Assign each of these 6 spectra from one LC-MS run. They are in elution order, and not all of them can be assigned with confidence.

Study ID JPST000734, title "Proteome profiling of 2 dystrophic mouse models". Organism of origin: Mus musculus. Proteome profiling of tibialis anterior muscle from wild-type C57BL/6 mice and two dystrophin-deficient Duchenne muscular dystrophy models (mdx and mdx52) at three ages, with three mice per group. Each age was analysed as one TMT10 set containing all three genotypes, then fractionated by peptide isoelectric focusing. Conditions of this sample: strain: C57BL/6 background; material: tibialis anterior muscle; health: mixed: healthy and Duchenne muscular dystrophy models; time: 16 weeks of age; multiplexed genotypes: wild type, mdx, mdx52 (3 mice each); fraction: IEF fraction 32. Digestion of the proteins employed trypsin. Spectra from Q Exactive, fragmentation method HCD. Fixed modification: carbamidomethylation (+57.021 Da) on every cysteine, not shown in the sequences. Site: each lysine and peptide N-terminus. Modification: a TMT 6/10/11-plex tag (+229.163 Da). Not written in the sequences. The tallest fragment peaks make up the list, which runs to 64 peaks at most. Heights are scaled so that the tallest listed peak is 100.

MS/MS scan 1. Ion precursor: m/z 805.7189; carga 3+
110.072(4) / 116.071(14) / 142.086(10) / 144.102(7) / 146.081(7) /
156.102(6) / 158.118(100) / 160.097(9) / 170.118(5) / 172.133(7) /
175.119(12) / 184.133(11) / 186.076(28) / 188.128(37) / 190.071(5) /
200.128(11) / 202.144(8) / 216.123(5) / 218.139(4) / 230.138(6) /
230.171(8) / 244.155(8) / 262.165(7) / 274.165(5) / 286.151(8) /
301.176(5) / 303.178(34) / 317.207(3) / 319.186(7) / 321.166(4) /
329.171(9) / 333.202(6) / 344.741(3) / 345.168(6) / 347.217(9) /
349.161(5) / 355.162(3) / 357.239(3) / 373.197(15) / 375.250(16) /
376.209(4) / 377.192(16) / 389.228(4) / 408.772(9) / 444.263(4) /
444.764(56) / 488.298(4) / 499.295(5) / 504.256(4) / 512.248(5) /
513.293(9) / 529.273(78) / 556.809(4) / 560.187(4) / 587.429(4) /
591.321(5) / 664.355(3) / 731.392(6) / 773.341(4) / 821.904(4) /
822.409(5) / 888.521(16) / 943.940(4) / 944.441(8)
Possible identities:
#1 KEGDHSSQE[Methyl]GDEDPEQR	0.65
#2 KEGDHSSQEGD[Methyl]EDPEQR	0.25
#3 something else	0.10
Species: Mus musculus
Annotation (top candidate):
110.072(4) = imm H / 116.071(14) = ? / 142.086(10) = ? / 144.102(7) = ? / 146.081(7) = ? /
156.102(6) = ? / 158.118(100) = ? / 160.097(9) = ? / 170.118(5) = ? / 172.133(7) = ? /
175.119(12) = y1 / 184.133(11) = ? / 186.076(28) = ? / 188.128(37) = ? / 190.071(5) = ? /
200.128(11) = ? / 202.144(8) = ? / 216.123(5) = ? / 218.139(4) = ? / 230.138(6) = ? /
230.171(8) = tag ion / 244.155(8) = ? / 262.165(7) = ? / 274.165(5) = ? / 286.151(8) = y2-NH3 /
301.176(5) = ? / 303.178(34) = y2 / 317.207(3) = ? / 319.186(7) = ? / 321.166(4) = ? /
329.171(9) = ? / 333.202(6) = ? / 344.741(3) = ? / 345.168(6) = ? / 347.217(9) = ? /
349.161(5) = ? / 355.162(3) = int PEQ / 357.239(3) = ? / 373.197(15) = ? / 375.250(16) = ? /
376.209(4) = ? / 377.192(16) = ? / 389.228(4) = ? / 408.772(9) = ? / 444.263(4) = ? /
444.764(56) = b4++ / 488.298(4) = ? / 499.295(5) = ? / 504.256(4) = ? / 512.248(5) = y4-NH3 /
513.293(9) = b5++ / 529.273(78) = y4 / 556.809(4) = b6++ / 560.187(4) = ? / 587.429(4) = b1 /
591.321(5) = b7-H2O++ / 664.355(3) = b8++ / 731.392(6) = ? / 773.341(4) = y6 / 821.904(4) = b11++ /
822.409(5) = b11++ isotope / 888.521(16) = b4 / 943.940(4) = b13++ / 944.441(8) = b13++ isotope

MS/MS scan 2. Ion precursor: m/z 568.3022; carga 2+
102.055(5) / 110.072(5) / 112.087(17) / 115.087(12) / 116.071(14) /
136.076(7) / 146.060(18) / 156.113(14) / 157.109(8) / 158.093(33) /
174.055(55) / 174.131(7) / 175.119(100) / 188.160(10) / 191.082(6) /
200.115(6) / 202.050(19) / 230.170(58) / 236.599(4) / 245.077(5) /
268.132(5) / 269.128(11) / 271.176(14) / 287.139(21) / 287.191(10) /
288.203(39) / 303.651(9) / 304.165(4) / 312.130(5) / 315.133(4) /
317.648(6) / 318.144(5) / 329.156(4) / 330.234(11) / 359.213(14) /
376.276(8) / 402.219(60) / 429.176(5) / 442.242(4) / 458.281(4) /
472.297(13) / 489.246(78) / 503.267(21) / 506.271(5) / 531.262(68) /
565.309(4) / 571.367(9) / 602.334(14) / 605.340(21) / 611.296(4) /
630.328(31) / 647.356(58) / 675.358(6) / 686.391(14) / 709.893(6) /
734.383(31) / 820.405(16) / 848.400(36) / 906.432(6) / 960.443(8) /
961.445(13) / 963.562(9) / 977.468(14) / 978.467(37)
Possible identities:
#1 GDEVW[Dioxidation]LR	0.90
Theoretical neutral mass: 1134.5872 Da | Precursor error: +2.3 ppm | Share of listed intensity explained: 58% | Bonds covered: 6 of 6 | Species: Mus musculus | Order taken from the database: none
Annotation:
102.055(5) = imm E / 110.072(5) = ? / 112.087(17) = imm R-NH3 / 115.087(12) = ? / 116.071(14) = ? /
136.076(7) = ? / 146.060(18) = ? / 156.113(14) = ? / 157.109(8) = y1-H2O / 158.093(33) = y1-NH3 /
174.055(55) = ? / 174.131(7) = ? / 175.119(100) = y1 / 188.160(10) = ? / 191.082(6) = ? /
200.115(6) = ? / 202.050(19) = ? / 230.170(58) = tag ion / 236.599(4) = ? / 245.077(5) = int DE /
268.132(5) = ? / 269.128(11) = ? / 271.176(14) = y2-NH3 / 287.139(21) = ? / 287.191(10) = b1 /
288.203(39) = y2 / 303.651(9) = ? / 304.165(4) = ? / 312.130(5) = ? / 315.133(4) = ? /
317.648(6) = ? / 318.144(5) = int VW[Dioxidation] / 329.156(4) = ? / 330.234(11) = ? / 359.213(14) = ? /
376.276(8) = ? / 402.219(60) = b2 / 429.176(5) = ? / 442.242(4) = ? / 458.281(4) = ? /
472.297(13) = ? / 489.246(78) = y3-NH3 / 503.267(21) = a3 / 506.271(5) = y3 / 531.262(68) = b3 /
565.309(4) = ? / 571.367(9) = ? / 602.334(14) = a4 / 605.340(21) = y4 / 611.296(4) = ? /
630.328(31) = b4 / 647.356(58) = ? / 675.358(6) = ? / 686.391(14) = ? / 709.893(6) = ? /
734.383(31) = y5 / 820.405(16) = a5 / 848.400(36) = b5 / 906.432(6) = ? / 960.443(8) = ? /
961.445(13) = ? / 963.562(9) = ? / 977.468(14) = ? / 978.467(37) = ?

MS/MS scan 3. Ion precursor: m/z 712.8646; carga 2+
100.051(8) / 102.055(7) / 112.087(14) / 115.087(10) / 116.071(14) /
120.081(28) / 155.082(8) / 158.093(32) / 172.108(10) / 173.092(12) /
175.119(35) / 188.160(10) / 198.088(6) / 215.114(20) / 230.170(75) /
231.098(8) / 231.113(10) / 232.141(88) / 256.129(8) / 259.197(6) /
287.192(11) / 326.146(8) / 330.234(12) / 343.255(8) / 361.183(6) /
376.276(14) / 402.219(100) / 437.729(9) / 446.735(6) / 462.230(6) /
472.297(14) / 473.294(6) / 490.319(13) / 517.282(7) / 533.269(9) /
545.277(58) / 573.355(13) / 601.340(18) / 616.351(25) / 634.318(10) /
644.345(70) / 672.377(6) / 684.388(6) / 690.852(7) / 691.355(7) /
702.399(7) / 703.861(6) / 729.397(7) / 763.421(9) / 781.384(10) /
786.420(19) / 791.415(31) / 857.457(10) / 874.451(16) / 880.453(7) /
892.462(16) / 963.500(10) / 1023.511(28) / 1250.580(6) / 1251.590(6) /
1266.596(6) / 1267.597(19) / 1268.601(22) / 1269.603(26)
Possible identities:
#1 GDE[Methyl]VFTATEGR	0.90
Theoretical neutral mass: 1423.7146 Da | Precursor error: +0.0 ppm | Share of listed intensity explained: 69% | Bonds covered: 10 of 10 | Species: Mus musculus | Order taken from the database: none
Annotation:
100.051(8) = ? / 102.055(7) = imm E / 112.087(14) = imm R-NH3 / 115.087(10) = ? / 116.071(14) = ? /
120.081(28) = imm F / 155.082(8) = int TA-H2O / 158.093(32) = y1-NH3 / 172.108(10) = ? / 173.092(12) = int TA /
175.119(35) = y1 / 188.160(10) = ? / 198.088(6) = ? / 215.114(20) = y2-NH3 / 230.170(75) = tag ion /
231.098(8) = int TE / 231.113(10) = ? / 232.141(88) = y2 / 256.129(8) = ? / 259.197(6) = a1 /
287.192(11) = b1 / 326.146(8) = ? / 330.234(12) = ? / 343.255(8) = ? / 361.183(6) = y3 /
376.276(14) = ? / 402.219(100) = b2 / 437.729(9) = ? / 446.735(6) = ? / 462.230(6) = y4 /
472.297(14) = ? / 473.294(6) = ? / 490.319(13) = ? / 517.282(7) = a3 / 533.269(9) = y5 /
545.277(58) = b3 / 573.355(13) = ? / 601.340(18) = ? / 616.351(25) = a4 / 634.318(10) = y6 /
644.345(70) = b4 / 672.377(6) = ? / 684.388(6) = ? / 690.852(7) = ? / 691.355(7) = ? /
702.399(7) = ? / 703.861(6) = p-H2O++ / 729.397(7) = ? / 763.421(9) = a5 / 781.384(10) = y7 /
786.420(19) = ? / 791.415(31) = b5 / 857.457(10) = ? / 874.451(16) = b6-H2O / 880.453(7) = y8 /
892.462(16) = b6 / 963.500(10) = b7 / 1023.511(28) = y9 / 1250.580(6) = ? / 1251.590(6) = ? /
1266.596(6) = ? / 1267.597(19) = ? / 1268.601(22) = ? / 1269.603(26) = ?

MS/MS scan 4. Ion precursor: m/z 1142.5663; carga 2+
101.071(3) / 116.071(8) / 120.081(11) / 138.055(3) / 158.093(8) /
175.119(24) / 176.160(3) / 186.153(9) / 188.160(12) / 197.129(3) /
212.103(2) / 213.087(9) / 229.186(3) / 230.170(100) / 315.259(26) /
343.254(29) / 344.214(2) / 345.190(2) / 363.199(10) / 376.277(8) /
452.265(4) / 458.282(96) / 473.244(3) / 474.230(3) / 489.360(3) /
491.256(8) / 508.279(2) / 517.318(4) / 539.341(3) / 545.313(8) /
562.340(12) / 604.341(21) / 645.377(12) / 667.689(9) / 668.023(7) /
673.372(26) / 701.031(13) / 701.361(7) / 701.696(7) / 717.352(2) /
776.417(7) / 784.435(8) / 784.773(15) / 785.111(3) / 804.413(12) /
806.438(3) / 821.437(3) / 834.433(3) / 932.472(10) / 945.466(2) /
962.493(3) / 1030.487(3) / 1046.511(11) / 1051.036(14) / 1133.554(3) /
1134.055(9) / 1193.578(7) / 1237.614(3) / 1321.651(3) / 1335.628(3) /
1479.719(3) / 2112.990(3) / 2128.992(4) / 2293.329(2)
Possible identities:
#1 LDSQMQNFQQTEIQTSR at M+1	0.99
Theoretical neutral mass: 2282.1164 Da | Share of listed intensity explained: 71% | Bonds covered: 14 of 16 | Species: Mus musculus | Order taken from the database: T11-E12, T15-S16
Annotation:
101.071(3) = imm Q / 116.071(8) = ? / 120.081(11) = imm F / 138.055(3) = ? / 158.093(8) = y1-NH3 /
175.119(24) = y1 / 176.160(3) = ? / 186.153(9) = ? / 188.160(12) = ? / 197.129(3) = ? /
212.103(2) = ? / 213.087(9) = ? / 229.186(3) = ? / 230.170(100) = tag ion / 315.259(26) = a1 /
343.254(29) = b1 / 344.214(2) = ? / 345.190(2) = y3-H2O / 363.199(10) = y3 / 376.277(8) = ? /
452.265(4) = ? / 458.282(96) = b2 / 473.244(3) = y4-H2O / 474.230(3) = y4-NH3 / 489.360(3) = ? /
491.256(8) = y4 / 508.279(2) = ? / 517.318(4) = a3 / 539.341(3) = ? / 545.313(8) = b3 /
562.340(12) = ? / 604.341(21) = y5 / 645.377(12) = a4 / 667.689(9) = ? / 668.023(7) = ? /
673.372(26) = b4 / 701.031(13) = ? / 701.361(7) = ? / 701.696(7) = ? / 717.352(2) = ? /
776.417(7) = a5 / 784.435(8) = ? / 784.773(15) = ? / 785.111(3) = ? / 804.413(12) = b5 /
806.438(3) = ? / 821.437(3) = ? / 834.433(3) = y7 / 932.472(10) = b6 / 945.466(2) = y8-NH3 /
962.493(3) = y8 / 1030.487(3) = ? / 1046.511(11) = b7 / 1051.036(14) = ? / 1133.554(3) = p-NH3++ /
1134.055(9) = p-NH3++ isotope / 1193.578(7) = b8 / 1237.614(3) = y10 / 1321.651(3) = b9 / 1335.628(3) = ? /
1479.719(3) = y12 / 2112.990(3) = ? / 2128.992(4) = ? / 2293.329(2) = ?

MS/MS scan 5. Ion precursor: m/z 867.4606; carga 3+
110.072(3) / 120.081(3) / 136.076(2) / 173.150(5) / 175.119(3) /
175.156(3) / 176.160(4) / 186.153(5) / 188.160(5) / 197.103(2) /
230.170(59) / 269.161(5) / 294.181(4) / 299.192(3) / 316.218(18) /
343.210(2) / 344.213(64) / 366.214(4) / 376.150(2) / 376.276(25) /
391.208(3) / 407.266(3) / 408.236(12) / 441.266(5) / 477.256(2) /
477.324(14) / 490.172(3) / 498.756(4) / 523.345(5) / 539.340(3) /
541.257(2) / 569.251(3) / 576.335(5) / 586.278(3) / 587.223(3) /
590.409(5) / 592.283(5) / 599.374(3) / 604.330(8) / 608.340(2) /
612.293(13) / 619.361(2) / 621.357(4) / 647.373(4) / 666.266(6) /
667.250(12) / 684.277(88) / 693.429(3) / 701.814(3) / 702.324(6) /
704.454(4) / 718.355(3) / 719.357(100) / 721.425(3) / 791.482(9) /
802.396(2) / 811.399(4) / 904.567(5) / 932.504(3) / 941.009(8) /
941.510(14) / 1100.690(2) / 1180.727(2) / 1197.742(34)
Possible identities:
#1 NPYDPPGRCDPPVISNITK at M+2	0.90
Theoretical neutral mass: 2597.3678 Da | Share of listed intensity explained: 60% | Bonds covered: 12 of 18 | Species: Mus musculus | Order taken from the database: P5-D10, P12-V13
Annotation:
110.072(3) = ? / 120.081(3) = ? / 136.076(2) = imm Y / 173.150(5) = ? / 175.119(3) = ? /
175.156(3) = ? / 176.160(4) = ? / 186.153(5) = ? / 188.160(5) = ? / 197.103(2) = ? /
230.170(59) = tag ion / 269.161(5) = ? / 294.181(4) = int PPV / 299.192(3) = ? / 316.218(18) = a1 /
343.210(2) = ? / 344.213(64) = b1 / 366.214(4) = ? / 376.150(2) = int PYD / 376.276(25) = y1 /
391.208(3) = ? / 407.266(3) = int PPVI / 408.236(12) = int PPGR / 441.266(5) = b2 / 477.256(2) = ? /
477.324(14) = y2 / 490.172(3) = ? / 498.756(4) = ? / 523.345(5) = ? / 539.340(3) = ? /
541.257(2) = ? / 569.251(3) = ? / 576.335(5) = a3 / 586.278(3) = ? / 587.223(3) = ? /
590.409(5) = y3 / 592.283(5) = ? / 599.374(3) = y9++ / 604.330(8) = b3 / 608.340(2) = int PPVISN /
612.293(13) = ? / 619.361(2) = ? / 621.357(4) = ? / 647.373(4) = ? / 666.266(6) = ? /
667.250(12) = ? / 684.277(88) = ? / 693.429(3) = ? / 701.814(3) = ? / 702.324(6) = b4-NH3 /
704.454(4) = y4 / 718.355(3) = ? / 719.357(100) = b4 / 721.425(3) = ? / 791.482(9) = y5 /
802.396(2) = ? / 811.399(4) = ? / 904.567(5) = y6 / 932.504(3) = ? / 941.009(8) = ? /
941.510(14) = ? / 1100.690(2) = y8 / 1180.727(2) = ? / 1197.742(34) = y9

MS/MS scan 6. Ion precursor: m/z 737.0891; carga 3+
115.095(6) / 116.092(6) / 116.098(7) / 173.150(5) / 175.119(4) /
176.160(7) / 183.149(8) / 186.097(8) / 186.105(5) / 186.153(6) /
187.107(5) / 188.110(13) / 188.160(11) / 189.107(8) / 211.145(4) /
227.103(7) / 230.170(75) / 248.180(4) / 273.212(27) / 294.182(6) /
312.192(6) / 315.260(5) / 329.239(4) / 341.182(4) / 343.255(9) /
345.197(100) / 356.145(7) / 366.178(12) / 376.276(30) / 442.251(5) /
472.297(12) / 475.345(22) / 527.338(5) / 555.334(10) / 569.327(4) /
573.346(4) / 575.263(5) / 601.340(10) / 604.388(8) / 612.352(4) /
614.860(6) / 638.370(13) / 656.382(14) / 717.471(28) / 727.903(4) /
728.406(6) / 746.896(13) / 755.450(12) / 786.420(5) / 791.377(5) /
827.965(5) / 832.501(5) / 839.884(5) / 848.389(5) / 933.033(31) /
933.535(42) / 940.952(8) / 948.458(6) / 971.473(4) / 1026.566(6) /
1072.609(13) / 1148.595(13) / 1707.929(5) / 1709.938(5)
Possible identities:
#1 DPITVPERPE[Methyl]DLEVK	0.85
#2 something else	0.15
Theoretical neutral mass: 2208.2407 Da | Precursor error: +2.1 ppm | Share of listed intensity explained: 66% | Bonds covered: 12 of 14 | Species: Mus musculus | Order taken from the database: P6-E7, P9-E10
Annotation:
115.095(6) = ? / 116.092(6) = ? / 116.098(7) = ? / 173.150(5) = ? / 175.119(4) = ? /
176.160(7) = ? / 183.149(8) = int PI-CO / 186.097(8) = ? / 186.105(5) = ? / 186.153(6) = ? /
187.107(5) = ? / 188.110(13) = ? / 188.160(11) = ? / 189.107(8) = ? / 211.145(4) = int PI /
227.103(7) = int PE / 230.170(75) = tag ion / 248.180(4) = ? / 273.212(27) = ? / 294.182(6) = y3-NH3++ /
312.192(6) = int PIT / 315.260(5) = ? / 329.239(4) = ? / 341.182(4) = ? / 343.255(9) = ? /
345.197(100) = b1 / 356.145(7) = int PE[Methyl]D / 366.178(12) = ? / 376.276(30) = y1 / 442.251(5) = b2 /
472.297(12) = ? / 475.345(22) = y2 / 527.338(5) = a3 / 555.334(10) = b3 / 569.327(4) = b8++ /
573.346(4) = ? / 575.263(5) = ? / 601.340(10) = ? / 604.388(8) = y3 / 612.352(4) = ? /
614.860(6) = y8++ / 638.370(13) = b4-H2O / 656.382(14) = b4 / 717.471(28) = y4 / 727.903(4) = y10++ /
728.406(6) = y10++ isotope / 746.896(13) = b11++ / 755.450(12) = b5 / 786.420(5) = ? / 791.377(5) = ? /
827.965(5) = y12++ / 832.501(5) = y5 / 839.884(5) = ? / 848.389(5) = ? / 933.033(31) = y14++ /
933.535(42) = y14++ isotope / 940.952(8) = ? / 948.458(6) = ? / 971.473(4) = ? / 1026.566(6) = ? /
1072.609(13) = y7 / 1148.595(13) = ? / 1707.929(5) = ? / 1709.938(5) = ?